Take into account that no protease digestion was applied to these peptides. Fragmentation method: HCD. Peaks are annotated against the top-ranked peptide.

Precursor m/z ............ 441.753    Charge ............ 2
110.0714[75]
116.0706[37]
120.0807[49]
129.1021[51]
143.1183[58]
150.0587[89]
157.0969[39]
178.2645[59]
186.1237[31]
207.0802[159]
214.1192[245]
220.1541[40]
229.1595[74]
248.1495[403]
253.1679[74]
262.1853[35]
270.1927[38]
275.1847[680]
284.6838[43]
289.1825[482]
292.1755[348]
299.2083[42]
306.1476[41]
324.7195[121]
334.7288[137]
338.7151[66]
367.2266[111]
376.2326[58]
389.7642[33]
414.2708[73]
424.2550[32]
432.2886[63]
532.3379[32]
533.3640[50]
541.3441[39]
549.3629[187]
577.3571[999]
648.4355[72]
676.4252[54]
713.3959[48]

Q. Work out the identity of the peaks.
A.
y1 +M: 150.0587
y2 +G: 207.0802
y3 +V: 306.1476
b2 +IR: 270.1927
b5 +IGH: 577.3571
b5 2+: 289.1825
b6 +V: 676.4252
b6 2+: 338.7151
b7 2+ +G: 367.2266
b2-NH3: 253.1679
a5: 549.3629
int(VG-CO): 129.1021
int(VG): 157.0969
immonium H: 110.0714

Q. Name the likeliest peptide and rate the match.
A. IRIGHVGM
Confidence: 99%

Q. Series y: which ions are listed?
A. y1, y2 and y3.

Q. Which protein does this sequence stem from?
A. Ribosomal L1 domain-containing protein 1 (RSL1D1, O76021), residues 214 to 221.

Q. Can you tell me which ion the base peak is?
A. mz=577.3571; ion=b5; description=the first 5 residues (IRIGH), charge 1+